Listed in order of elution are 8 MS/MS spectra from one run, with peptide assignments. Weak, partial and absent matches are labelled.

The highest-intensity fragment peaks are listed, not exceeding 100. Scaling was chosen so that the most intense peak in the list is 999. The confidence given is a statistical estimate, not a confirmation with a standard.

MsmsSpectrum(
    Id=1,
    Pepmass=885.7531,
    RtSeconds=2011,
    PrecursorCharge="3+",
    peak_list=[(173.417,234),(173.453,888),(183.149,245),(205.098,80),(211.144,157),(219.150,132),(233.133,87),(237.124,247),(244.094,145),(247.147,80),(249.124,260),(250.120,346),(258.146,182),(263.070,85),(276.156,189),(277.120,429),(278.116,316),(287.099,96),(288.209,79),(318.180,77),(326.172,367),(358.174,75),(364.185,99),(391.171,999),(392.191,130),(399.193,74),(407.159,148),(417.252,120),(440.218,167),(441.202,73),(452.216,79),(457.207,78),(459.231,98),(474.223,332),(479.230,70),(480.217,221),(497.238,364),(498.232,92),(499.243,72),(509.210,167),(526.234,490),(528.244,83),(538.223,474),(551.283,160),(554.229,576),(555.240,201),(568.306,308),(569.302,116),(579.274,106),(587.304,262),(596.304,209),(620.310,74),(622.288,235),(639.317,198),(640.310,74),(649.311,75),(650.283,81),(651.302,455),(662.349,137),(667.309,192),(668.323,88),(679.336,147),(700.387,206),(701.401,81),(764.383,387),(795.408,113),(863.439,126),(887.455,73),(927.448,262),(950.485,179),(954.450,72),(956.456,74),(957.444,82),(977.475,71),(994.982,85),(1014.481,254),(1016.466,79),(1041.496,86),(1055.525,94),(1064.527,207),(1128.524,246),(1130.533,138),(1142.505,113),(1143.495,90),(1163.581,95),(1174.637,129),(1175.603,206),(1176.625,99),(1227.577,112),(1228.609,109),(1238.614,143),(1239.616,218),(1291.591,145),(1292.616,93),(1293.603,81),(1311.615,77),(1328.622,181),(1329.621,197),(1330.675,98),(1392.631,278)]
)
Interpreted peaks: a2 249.124, y2-H2O 258.146, y2 276.156, b2 277.120, internal DNG 287.099, internal PLD 326.172, internal VTY 364.185, internal ENY 407.159, internal PLDN 440.218, y4-CH4SO 474.223, internal PLDNG 497.238, y4 538.223, b4 554.229, y5-CH4SO 587.304, internal PLDNGV 596.304, a5 639.317, b5-NH3 650.283, y5 651.302, b5 667.309, y6-CH4SO 700.387, y6 764.383, y7 927.448, y8-CH4SO 950.485, y8 1014.481, y9-CH4SO 1064.527, y9 1128.524, y10 1291.591, y11 1392.631
Possible peptides:
  FENYIPLDNGVTYNSYLIM(+15.99)DEK via the M+1 peak, probability 95%
Share of listed intensity explained: 40%
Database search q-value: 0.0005
Order not fixed by the main ion series: F1-E2, N3-Y4, P6-V11, M19-D20, E21-K22

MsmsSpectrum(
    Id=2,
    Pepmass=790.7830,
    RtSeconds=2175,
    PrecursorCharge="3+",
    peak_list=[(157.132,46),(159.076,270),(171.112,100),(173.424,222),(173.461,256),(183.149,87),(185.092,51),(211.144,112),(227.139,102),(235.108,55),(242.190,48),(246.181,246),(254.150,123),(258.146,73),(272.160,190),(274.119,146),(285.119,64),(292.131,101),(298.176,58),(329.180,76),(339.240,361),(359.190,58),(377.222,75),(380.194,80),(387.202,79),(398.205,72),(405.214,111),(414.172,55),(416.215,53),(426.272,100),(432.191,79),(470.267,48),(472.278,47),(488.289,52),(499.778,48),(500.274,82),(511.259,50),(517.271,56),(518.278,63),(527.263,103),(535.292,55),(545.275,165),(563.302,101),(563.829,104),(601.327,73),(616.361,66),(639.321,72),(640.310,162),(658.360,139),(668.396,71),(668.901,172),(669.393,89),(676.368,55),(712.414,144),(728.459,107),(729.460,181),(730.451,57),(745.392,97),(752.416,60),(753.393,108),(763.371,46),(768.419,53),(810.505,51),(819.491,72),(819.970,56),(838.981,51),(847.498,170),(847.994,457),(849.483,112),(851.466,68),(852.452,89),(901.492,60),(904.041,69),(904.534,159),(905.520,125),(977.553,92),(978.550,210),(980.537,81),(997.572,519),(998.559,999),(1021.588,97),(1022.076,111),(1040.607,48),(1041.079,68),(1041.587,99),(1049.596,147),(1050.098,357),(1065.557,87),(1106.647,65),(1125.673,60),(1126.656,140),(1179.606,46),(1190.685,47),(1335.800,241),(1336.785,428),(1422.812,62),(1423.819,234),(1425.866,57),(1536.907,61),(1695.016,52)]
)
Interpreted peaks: b2 159.076, internal IG 171.112, internal PL-CO 183.149, internal SP 185.092, internal PL 211.144, internal SF 235.108, y2 246.181, b3-H2O 254.150, internal IGS 258.146, b3 272.160, internal GSF-H2O 274.119, internal GSF 292.131, internal LSP 298.176, b4 329.180, internal PLK 339.240, b5-H2O 398.205, internal IGSF 405.214, b5 416.215, internal SPLK 426.272, y10++ 499.778, b6-H2O 545.275, y11++ 563.829, y6 616.361, b7-H2O 658.360, y13++ 668.901, b7 676.368, y14++ 712.414, y7 729.460, y16++ 819.491, y17-H2O++ 838.981, y17++ 847.994, y9 901.492, y18++ 904.534, y10-H2O 980.537, y10 998.559, y20++ 1021.588, y21-H2O++ 1041.079, y21-NH3++ 1041.587, y21++ 1050.098, y22++ 1106.647, y11 1126.656, y13 1336.785, y14 1423.819, y15 1536.907
Possible peptides:
  SAIGSFLGTLSPLKPGDLGAQ(+0.98)IVK, probability 95%
Mass error: +2.8 ppm
Share of listed intensity explained: 56%
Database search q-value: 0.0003
Order not fixed by the main ion series: S1-A2, P12-L13, G16-D17, G19-I22, V23-K24

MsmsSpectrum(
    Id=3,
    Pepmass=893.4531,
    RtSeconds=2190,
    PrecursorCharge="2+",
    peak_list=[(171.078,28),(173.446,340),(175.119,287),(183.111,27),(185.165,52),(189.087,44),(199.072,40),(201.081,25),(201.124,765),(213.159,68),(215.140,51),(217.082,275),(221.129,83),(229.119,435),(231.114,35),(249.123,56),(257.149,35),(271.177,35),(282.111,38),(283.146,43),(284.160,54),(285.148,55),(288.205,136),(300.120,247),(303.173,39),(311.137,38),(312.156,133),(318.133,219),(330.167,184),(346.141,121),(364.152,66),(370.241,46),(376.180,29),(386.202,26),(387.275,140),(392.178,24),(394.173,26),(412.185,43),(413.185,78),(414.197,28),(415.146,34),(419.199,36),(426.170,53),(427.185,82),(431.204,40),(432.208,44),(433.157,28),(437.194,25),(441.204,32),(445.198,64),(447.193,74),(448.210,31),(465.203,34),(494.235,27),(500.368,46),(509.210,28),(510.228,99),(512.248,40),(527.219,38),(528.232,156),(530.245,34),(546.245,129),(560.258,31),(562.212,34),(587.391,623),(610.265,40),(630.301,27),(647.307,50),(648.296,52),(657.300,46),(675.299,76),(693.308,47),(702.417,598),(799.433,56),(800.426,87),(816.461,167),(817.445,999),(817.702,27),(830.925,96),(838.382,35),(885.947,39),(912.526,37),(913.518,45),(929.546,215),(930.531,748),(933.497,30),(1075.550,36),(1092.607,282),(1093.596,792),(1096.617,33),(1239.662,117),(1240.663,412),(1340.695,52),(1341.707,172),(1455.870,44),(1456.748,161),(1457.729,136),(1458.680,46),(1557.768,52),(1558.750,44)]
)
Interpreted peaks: y1 175.119, internal IV-CO 185.165, internal TD-CO 189.087, internal TD-H2O 199.072, a2 201.124, internal IV 213.159, internal LT 215.140, internal TD 217.082, internal TF-CO 221.129, b2 229.119, internal TF-H2O 231.114, internal TF 249.123, y2-NH3 271.177, y2 288.205, internal TDT-H2O 300.120, b3-H2O 312.156, internal TDT 318.133, b3 330.167, internal DTF-H2O 346.141, internal DTF 364.152, y3-NH3 370.241, y3 387.275, internal TFY 412.185, b4-H2O 427.185, b4 445.198, internal TDTF 465.203, internal DTFY 527.219, b5-H2O 528.232, b5 546.245, y5 587.391, b6-H2O 675.299, b6 693.308, y6 702.417, y7-H2O 799.433, y7-NH3 800.426, y7 817.445, y8-H2O 912.526, y8 930.531, y9 1093.596, y10 1240.663, y11 1341.707, y12 1456.748, y13 1557.768
Possible peptides:
  DLTDTFYLN(+0.98)DSIVLR, probability 99%
Mass error: +4.7 ppm
Share of listed intensity explained: 73%
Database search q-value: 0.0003
Order not fixed by the main ion series: D1-L2, S11-I12

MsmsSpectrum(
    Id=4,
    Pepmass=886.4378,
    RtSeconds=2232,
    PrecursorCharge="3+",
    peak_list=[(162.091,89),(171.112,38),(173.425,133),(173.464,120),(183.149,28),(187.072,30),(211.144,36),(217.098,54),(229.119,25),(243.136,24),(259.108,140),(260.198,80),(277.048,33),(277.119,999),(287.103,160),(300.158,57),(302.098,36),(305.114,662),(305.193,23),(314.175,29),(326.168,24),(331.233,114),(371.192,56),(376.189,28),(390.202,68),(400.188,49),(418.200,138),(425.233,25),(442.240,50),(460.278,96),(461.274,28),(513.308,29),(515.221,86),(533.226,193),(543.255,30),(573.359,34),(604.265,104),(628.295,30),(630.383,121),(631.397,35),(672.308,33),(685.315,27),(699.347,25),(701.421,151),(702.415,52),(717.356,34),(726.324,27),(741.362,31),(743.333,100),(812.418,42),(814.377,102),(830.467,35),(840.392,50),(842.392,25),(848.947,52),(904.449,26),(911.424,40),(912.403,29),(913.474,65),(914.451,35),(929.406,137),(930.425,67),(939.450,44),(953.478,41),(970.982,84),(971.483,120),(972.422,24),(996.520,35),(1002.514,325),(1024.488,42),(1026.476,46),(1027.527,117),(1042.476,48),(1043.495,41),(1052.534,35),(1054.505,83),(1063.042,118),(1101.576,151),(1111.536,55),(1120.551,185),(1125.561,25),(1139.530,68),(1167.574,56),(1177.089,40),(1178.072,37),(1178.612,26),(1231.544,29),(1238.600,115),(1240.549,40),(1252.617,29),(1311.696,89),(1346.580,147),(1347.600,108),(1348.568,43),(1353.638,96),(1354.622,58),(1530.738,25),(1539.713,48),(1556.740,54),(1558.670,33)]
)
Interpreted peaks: internal GL 171.112, internal PL-CO 183.149, internal DA 187.072, internal PL 211.144, internal LD 229.119, internal LE 243.136, y2 260.198, a2 277.119, b2-H2O 287.103, internal LDA 300.158, internal DGE 302.098, b2 305.114, y3 331.233, internal EAGL 371.192, internal FLD 376.189, a3 390.202, b3-H2O 400.188, b3 418.200, y4 460.278, b4-H2O 515.221, b4 533.226, y5 573.359, b5 604.265, y6 630.383, b6-H2O 699.347, y7 701.421, b6 717.356, b7-H2O 814.377, y8 830.467, y16++ 848.947, y17-H2O++ 904.449, y17++ 913.474, y18++ 970.982, y18++ 13C 971.483, y10 1002.514, y19++ 1027.527, y20++ 1063.042, y11 1101.576, y21-H2O++ 1111.536, y21++ 1120.551, y22++ 1177.089, b10 1231.544, y13 1311.696, b11 1346.580, b13-NH3 1539.713, b13 1556.740
Possible peptides:
  (+42.01)-DFLDALDENRDPLVDGEAGLEAIK, probability 85%
Mass error: +1.8 ppm
Share of listed intensity explained: 66%
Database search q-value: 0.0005
Order not fixed by the main ion series: D1-F2, N9-R10, P12-L13, D15-G16, I23-K24

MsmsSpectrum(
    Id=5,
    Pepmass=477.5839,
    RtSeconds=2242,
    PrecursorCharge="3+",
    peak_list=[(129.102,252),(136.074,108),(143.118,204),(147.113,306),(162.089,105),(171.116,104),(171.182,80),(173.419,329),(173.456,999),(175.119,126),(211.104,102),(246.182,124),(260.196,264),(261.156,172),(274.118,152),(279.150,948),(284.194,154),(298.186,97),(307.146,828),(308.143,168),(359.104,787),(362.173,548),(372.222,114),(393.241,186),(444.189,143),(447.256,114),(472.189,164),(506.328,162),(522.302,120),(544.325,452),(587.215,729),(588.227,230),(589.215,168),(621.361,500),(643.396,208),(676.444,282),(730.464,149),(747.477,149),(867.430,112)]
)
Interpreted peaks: y1-H2O 129.102, y1 147.113, y2 246.182, b3 359.104, b4 472.189, y4 506.328, b5 587.215, y6 676.444, y7-NH3 730.464, y7 747.477
Possible peptides:
  (+26.02)-C(+57.02)GDIDPAAVLFVK, probability 85%
Mass error: +1.6 ppm
Share of listed intensity explained: 28%
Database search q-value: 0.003
Order not fixed by the main ion series: C1-D3, A8-V9, L10-F11

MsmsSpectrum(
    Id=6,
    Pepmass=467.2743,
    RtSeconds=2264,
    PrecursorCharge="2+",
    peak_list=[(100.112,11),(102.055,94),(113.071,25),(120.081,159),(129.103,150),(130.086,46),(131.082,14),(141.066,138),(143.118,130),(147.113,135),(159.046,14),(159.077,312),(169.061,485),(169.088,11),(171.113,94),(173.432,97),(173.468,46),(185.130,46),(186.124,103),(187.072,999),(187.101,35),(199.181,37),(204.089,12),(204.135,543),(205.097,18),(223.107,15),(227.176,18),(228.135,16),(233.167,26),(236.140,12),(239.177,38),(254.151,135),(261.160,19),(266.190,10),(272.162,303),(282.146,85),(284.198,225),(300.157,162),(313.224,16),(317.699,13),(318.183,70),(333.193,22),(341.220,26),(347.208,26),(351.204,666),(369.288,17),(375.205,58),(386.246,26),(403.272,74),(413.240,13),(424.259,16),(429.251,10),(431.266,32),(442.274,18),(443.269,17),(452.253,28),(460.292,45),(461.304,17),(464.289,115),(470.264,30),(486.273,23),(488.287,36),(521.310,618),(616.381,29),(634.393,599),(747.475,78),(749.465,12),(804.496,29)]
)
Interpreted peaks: a1 102.055, imm(F) 120.081, y1-H2O 129.103, y1-NH3 130.086, internal GI-CO 143.118, y1 147.113, a2 159.077, b2-H2O 169.061, internal GI 171.113, y2-H2O 186.124, b2 187.072, internal IL-CO 199.181, y2 204.135, internal FG 205.097, internal IL 227.176, y5++ 261.160, a3 272.162, b3-H2O 282.146, internal GIL 284.198, b3 300.157, y6++ 317.699, internal GLF 318.183, y3-H2O 333.193, internal GILG 341.220, y3 351.204, internal GLFG 375.205, b4 413.240, internal LGLF 431.266, b5-H2O 452.253, y4 464.289, b5 470.264, y5 521.310, y6 634.393, y7 747.475, y8 804.496
Possible peptides:
  (+42.01)-SGILGLFGK, probability 90%
Mass error: +1.0 ppm
Share of listed intensity explained: 86%
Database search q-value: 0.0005
Order not fixed by the main ion series: none

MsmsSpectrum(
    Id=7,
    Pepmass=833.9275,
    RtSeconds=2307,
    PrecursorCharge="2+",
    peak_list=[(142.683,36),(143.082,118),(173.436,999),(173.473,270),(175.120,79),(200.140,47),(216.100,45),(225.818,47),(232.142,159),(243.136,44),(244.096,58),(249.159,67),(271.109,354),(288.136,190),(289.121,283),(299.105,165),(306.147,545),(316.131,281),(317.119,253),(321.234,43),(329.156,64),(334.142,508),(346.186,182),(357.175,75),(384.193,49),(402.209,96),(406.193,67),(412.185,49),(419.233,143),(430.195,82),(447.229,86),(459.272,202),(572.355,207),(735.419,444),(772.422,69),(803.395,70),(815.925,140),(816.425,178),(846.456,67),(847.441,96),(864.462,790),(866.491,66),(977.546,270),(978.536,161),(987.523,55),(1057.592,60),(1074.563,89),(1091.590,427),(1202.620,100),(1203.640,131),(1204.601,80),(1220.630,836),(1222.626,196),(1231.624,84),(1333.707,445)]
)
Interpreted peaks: a1 143.082, y1 175.120, internal EN-CO 216.100, y2 232.142, internal IE 243.136, internal EN 244.096, a2 306.147, b2-H2O 316.131, b2-NH3 317.119, y3-NH3 329.156, b2 334.142, y3 346.186, a3 419.233, b3-NH3 430.195, b3 447.229, y4 459.272, y5 572.355, y6 735.419, b6 803.395, y7-H2O 846.456, y7-NH3 847.441, y7 864.462, y8 977.546, y9-NH3 1074.563, y9 1091.590, y10-H2O 1202.620, y10 1220.630, y11 1333.707
Possible peptides:
  (+42.01)-QYIENIEYLLNGR, probability 65%

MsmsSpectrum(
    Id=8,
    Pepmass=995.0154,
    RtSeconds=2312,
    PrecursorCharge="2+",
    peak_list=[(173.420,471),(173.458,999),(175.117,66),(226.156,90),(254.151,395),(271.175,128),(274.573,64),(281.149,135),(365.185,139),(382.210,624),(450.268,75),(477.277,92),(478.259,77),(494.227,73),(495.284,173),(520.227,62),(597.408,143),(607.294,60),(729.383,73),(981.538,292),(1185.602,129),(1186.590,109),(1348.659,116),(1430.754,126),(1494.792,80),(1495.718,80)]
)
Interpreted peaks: a2 226.156, b2 254.151, y3 365.185, b3 382.210, b4-H2O 477.277, b4-NH3 478.259, y4 494.227, b4 495.284
Possible peptides:
  (+26.02)-LNQIGSLTETLDAIEM(+15.99)AK, probability 40%

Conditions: Sample: Fusobacterium nucleatum subsp. nucleatum ATCC 23726. Recorded for this sample: strain: ATCC 23726. Protease for the digest: trypsin. Fragment spectra were generated by HCD and measured on Orbitrap Fusion.